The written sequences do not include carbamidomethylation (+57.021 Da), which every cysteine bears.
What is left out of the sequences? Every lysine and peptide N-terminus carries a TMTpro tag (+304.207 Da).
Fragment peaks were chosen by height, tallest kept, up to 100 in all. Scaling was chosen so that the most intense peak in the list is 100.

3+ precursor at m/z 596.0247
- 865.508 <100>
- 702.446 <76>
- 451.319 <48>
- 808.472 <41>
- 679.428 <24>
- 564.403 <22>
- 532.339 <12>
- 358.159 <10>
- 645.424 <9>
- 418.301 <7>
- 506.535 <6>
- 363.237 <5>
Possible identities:
  LNIGYIEDLK (0.99)
Modified residues: only the fixed ones
Monoisotopic mass: 1785.0533 Da
Precursor mass error: -0.6 ppm
Share of listed intensity explained: 97%
Neutral mass: 1785.052 Da
Identified fragments: 358.159: int. IED, 418.301: b1, 451.319: y1, 532.339: b2, 564.403: y2, 645.424: b3, 679.428: y3, 702.446: b4, 808.472: y4, 865.508: b5

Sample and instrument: The sample was obtained from Homo sapiens. The sample: run type: fraction series; extract: whole proteome (no phospho-enrichment); tmt channels: vehicle (DMSO) or ALK inhibitor (AL1), monoculture or coculture with fibroblasts, 4 replicates each; fraction: 19. Protease: trypsin. Analysis was carried out on Q Exactive.